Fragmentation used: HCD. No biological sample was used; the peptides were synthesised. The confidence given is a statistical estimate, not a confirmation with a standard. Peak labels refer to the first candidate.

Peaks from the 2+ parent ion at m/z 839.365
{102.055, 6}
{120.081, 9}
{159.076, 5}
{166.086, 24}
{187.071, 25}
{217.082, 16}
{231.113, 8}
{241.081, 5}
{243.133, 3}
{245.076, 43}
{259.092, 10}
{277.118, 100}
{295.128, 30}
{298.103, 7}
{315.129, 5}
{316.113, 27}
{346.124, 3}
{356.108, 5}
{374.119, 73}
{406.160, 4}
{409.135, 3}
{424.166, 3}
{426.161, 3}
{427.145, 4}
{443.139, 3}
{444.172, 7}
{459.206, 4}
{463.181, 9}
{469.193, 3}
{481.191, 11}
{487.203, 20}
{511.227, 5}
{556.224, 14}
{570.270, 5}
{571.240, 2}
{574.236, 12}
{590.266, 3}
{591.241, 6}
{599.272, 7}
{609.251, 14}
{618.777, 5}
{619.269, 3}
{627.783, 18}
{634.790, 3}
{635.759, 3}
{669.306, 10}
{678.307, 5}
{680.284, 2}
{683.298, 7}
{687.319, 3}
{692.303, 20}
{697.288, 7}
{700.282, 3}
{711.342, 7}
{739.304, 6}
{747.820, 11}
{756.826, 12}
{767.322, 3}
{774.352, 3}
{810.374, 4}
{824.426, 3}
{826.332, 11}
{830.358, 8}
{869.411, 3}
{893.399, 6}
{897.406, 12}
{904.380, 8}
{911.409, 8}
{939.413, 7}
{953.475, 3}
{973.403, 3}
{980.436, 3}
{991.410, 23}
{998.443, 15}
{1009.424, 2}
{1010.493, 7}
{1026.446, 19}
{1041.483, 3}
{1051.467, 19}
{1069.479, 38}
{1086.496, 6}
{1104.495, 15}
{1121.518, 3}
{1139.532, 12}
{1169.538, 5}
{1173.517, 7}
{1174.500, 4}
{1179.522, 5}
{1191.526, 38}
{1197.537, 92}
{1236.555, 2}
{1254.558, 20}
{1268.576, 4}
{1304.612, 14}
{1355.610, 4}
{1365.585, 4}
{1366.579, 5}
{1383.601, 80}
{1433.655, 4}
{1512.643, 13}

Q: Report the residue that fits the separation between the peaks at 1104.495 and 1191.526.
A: It works out to 87.031, which fits serine (S) (residue mass 87.032).

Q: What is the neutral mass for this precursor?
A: 1676.715 Da, from (m/z − 1.00728) × 2.

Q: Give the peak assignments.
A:
102.055 Imm-E
120.081 Imm-F
159.076 int. SA
166.086 y1
187.071 int. GE
217.082 a2
241.081 int. EE-18
243.133 int. EL
245.076 b2
259.092 int. EE
277.118 y2-18
295.128 y2
298.103 int. GEE-18
315.129 int. QGE
316.113 int. GEE
346.124 a3
356.108 b3-18
374.119 b3
406.160 y3-18
444.172 int. QGEE
459.206 a4
463.181 y4-18
469.193 b4-18
481.191 y4
487.203 b4
556.224 b5-18
574.236 b5
590.266 b11-18^2
591.241 y5-18
599.272 b11^2
609.251 y5
618.777 b12-18^2
619.269 b12-17^2
627.783 b12^2
669.306 b6-18
680.284 y6
683.298 b13-18^2
687.319 b6
692.303 b13^2
747.820 b14-18^2
756.826 b14^2
767.322 y7
774.352 b7
830.358 prec-18^2
893.399 b8-18
904.380 y8
911.409 b8
973.403 y9-18
980.436 b9-18
991.410 y9
998.443 b9
1041.483 a10
1051.467 b10-18
1069.479 b10
1104.495 y10
1169.538 a11
1173.517 y11-18
1174.500 y11-17
1179.522 b11-18
1191.526 y11
1197.537 b11
1236.555 b12-18
1254.558 b12
1304.612 y12
1355.610 a13
1365.585 b13-18
1366.579 b13-17
1383.601 b13
1433.655 y13
1512.643 b14

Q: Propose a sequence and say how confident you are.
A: DEELSLSHSAQGEEF
Certainty: 99%

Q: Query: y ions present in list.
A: y1, y2, y4, y5, y6, y7, y8, y9, y10, y11, y12 and y13.